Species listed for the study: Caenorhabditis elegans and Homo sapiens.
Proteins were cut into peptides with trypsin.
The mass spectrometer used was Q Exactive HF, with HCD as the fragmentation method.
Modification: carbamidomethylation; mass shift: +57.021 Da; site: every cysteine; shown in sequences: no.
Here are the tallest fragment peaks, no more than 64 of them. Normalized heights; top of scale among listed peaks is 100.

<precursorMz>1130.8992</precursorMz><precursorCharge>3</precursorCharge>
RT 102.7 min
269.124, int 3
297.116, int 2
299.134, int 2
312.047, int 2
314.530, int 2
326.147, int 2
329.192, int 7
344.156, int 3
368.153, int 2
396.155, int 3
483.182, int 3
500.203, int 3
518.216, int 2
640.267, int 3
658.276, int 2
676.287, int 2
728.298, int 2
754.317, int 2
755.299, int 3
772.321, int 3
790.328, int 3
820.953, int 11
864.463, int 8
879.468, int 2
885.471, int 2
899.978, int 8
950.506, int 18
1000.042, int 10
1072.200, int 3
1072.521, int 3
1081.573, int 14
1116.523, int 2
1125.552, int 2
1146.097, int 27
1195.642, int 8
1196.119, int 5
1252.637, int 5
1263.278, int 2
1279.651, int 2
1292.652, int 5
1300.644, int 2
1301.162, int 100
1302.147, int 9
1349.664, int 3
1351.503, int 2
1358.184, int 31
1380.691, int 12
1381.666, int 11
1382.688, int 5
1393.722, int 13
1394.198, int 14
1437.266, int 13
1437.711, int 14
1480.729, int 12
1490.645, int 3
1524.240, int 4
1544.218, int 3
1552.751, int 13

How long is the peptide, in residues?
Residues: 34.

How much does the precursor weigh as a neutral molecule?
3389.676 Da = 3 × (m/z − 1.00728).

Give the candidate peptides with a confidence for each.
GTQGSSSANPNVEYVTASPNSPRPLPGPVAEGPR - high, 99%

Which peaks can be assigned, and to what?
329.192 [y3] | 879.468 [y9] | 820.953 [y16++] | 864.463 [y17++] | 899.978 [y18++] | 950.506 [y19++] | 1000.042 [y20++] | 1081.573 [y21++] | 1146.097 [y22++] | 1195.642 [y23++] | 1252.637 [y24++] | 1301.162 [y25++] | 1358.184 [y26++] | 1393.722 [y27++] | 1480.729 [y29++] | 1524.240 [y30++] | 1552.751 [y31++] | 344.156 [b4] | 518.216 [b6] | 676.287 [b8] | 790.328 [b9] | 1292.652 [y25-NH3++] | 1349.664 [y26-NH3++] | 269.124 [b3-H2O] | 326.147 [b4-H2O] | 500.203 [b6-H2O] | 658.276 [b8-H2O] | 772.321 [b9-H2O] | 299.134 [int SPN]

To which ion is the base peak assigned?
The identity of the m/z 1301.162 peak is y25++: the last 25 residues (PNVEYVTASPNSPRPLPGPVAEGPR), charge 2+.